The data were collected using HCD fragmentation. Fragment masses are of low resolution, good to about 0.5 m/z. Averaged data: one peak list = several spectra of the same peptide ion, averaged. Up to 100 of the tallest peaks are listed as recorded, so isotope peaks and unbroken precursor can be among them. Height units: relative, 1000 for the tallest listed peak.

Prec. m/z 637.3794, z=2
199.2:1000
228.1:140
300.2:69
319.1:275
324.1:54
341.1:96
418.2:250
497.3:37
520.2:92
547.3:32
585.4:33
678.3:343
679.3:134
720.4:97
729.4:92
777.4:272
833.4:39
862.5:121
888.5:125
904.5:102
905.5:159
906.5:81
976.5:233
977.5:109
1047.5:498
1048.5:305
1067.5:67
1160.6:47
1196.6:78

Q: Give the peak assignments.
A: 199.2 [a2] | 319.1 [y3] | 341.1 [a4] | 418.2 [y4] | 497.3 [b5] | 547.3 [y5-H2O] | 678.3 [y6] | 679.3 [y6 isotope] | 777.4 [y7] | 888.5 [y8-NH3] | 905.5 [y8] | 906.5 [y8 isotope] | 976.5 [y9] | 977.5 [y9 isotope] | 1047.5 [y10] | 1048.5 [y10 isotope] | 1160.6 [y11]

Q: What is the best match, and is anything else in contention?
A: LLAAQVLFVDGK
Confidence in the match: 99%

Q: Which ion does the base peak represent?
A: Peak m/z 199.2 -> a2: the first 2 residues (LL), charge 1+, minus CO.